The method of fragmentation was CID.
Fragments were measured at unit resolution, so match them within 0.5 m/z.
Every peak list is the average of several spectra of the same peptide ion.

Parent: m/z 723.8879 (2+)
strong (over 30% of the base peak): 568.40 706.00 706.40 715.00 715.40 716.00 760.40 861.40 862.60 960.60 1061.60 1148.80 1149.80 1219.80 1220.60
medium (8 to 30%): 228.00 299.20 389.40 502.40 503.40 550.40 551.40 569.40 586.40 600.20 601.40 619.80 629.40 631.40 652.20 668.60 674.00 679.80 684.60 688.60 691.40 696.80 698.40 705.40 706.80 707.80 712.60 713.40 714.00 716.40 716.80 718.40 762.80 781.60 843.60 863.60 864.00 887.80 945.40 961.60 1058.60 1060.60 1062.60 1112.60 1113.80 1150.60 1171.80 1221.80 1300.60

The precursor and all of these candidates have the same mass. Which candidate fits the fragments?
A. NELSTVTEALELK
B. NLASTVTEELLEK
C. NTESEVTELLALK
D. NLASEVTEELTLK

B

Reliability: secure
Labelled peaks: {"b3": 299.20, "y3": 389.40, "y4": 502.40, "b6-H2O": 568.40, "b6": 586.40, "y5": 631.40, "prec-H2O^2+": 715.00, "y6": 760.40, "y7": 861.40, "y7 iso1": 862.60, "b9": 945.40, "y8": 960.60, "y8 iso1": 961.60, "b10": 1058.60, "y9": 1061.60, "y9 iso1": 1062.60, "y10": 1148.80, "y10 iso1": 1149.80, "b11": 1171.80, "y11": 1219.80, "b12": 1300.60}